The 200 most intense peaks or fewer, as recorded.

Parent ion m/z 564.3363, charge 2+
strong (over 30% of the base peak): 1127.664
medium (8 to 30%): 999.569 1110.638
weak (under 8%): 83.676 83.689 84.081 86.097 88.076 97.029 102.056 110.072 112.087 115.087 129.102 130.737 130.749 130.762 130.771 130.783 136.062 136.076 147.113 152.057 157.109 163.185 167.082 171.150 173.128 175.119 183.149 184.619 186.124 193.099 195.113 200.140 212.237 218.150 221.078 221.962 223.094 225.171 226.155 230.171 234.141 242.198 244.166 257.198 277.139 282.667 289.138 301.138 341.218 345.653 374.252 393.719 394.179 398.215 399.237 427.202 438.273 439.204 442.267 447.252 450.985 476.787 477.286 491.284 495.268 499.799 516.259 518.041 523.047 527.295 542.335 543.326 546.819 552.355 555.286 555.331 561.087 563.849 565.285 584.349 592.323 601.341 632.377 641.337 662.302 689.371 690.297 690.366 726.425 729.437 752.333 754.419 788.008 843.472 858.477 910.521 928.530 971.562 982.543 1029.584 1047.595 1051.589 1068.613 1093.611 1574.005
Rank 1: RIEQNIRAK - uncertain
Peak annotations: 84.081 = immonium K-NH3; 86.097 = immonium L/I; 102.056 = immonium E; 112.087 = immonium R-NH3; 129.102 = y1-H2O; 147.113 = y1; 200.140 = y2-H2O; 218.150 = y2; 242.198 = a2; 374.252 = y3; 399.237 = b3; 447.252 = b7-NH3²⁺; 477.286 = y8-H2O²⁺; 491.284 = b8²⁺; 527.295 = b4; 555.331 = precursor-H2O²⁺; 584.349 = y5-NH3; 641.337 = b5; 726.425 = a6; 729.437 = y6; 754.419 = b6; 858.477 = y7; 910.521 = b7; 971.562 = y8; 1127.664 = precursor

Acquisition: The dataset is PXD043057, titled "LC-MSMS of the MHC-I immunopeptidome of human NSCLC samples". The sample comes from Homo sapiens. Recorded for this sample: material: lung tumor tissue; clinical group: non-small cell lung carcinoma; extract: MHC class I immunoprecipitation (W6/32), eluted peptides. The spectra come from peptides that were not subjected to protease digestion. MS/MS acquired on orbitrap.